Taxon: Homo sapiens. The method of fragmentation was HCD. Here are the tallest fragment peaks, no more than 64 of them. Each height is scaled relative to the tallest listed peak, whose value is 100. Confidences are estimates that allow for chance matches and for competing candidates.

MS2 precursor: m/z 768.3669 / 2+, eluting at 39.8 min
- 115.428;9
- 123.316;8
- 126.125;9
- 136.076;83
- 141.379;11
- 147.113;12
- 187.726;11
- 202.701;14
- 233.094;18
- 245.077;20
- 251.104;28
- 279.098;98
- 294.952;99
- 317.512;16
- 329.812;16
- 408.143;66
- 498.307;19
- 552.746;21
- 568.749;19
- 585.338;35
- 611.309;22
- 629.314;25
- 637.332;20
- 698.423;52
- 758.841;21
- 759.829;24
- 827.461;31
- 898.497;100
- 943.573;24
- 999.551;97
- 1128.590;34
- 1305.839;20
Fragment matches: 136.076 = immonium Y | 147.113 = y(1) | 245.077 = internal DE | 251.104 = a(2) | 279.098 = b(2) | 408.143 = b(3) | 498.307 = y(4) | 585.338 = y(5) | 629.314 = y(11)++ | 698.423 = y(6) | 827.461 = y(7) | 898.497 = y(8) | 999.551 = y(9) | 1128.590 = y(10)
Interpretation: YDEETAELSHLTK, confident, 99%
Modified residues: none
From protein: LON peptidase N-terminal domain and RING finger protein 1 (LONRF1, Q17RB8)
Protein positions: 554-566
Species: Homo sapiens